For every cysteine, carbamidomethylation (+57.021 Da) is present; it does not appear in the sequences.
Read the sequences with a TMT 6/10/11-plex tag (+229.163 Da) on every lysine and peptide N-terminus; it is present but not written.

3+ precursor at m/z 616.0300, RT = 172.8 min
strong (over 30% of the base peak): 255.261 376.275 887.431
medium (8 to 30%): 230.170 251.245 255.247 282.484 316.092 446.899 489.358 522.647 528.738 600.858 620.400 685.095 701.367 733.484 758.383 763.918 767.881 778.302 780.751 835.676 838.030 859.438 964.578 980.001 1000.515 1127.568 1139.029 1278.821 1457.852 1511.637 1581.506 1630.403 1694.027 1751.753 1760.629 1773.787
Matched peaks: 376.275 = y1 +K, 489.358 = y2 +I, 620.400 = y3 +M, 733.484 = y4 +L, 701.367 = b4, 758.383 = b5 +G, 887.431 = b6 +E, 1000.515 = b7 +L, 859.438 = a6, 230.170 = cleaved tag
Call: INEDGELLLMIK (near certain, 99%)
Formula: C77[13C]8H146N16[15N]2O24S
Calculated mass: 1845.0687 Da
Precursor error: -0.3 ppm
Share of listed intensity explained: 43%
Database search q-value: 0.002
Neutral mass: 1845.068 Da
Stretches of unproven order: I1-D4

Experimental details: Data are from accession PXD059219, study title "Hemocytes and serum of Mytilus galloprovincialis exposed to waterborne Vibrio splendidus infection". The sample is from Mytilus galloprovincialis. Mediterranean mussels were challenged with waterborne Vibrio splendidus for 24 hours and hemolymph proteomes were compared with unchallenged controls. Hemocytes and serum were analysed separately, each as a TMT 10-plex of 5 control and 5 infected pools, fractionated into 8 high-pH fractions. Sample conditions: run type: fraction series; material: hemocytes; tmt mix: 5 control and 5 Vibrio splendidus infected pools; fraction: high pH fraction 5. Proteins were proteolysed with trypsin. Mass spectrometer used: LTQ Orbitrap Elite.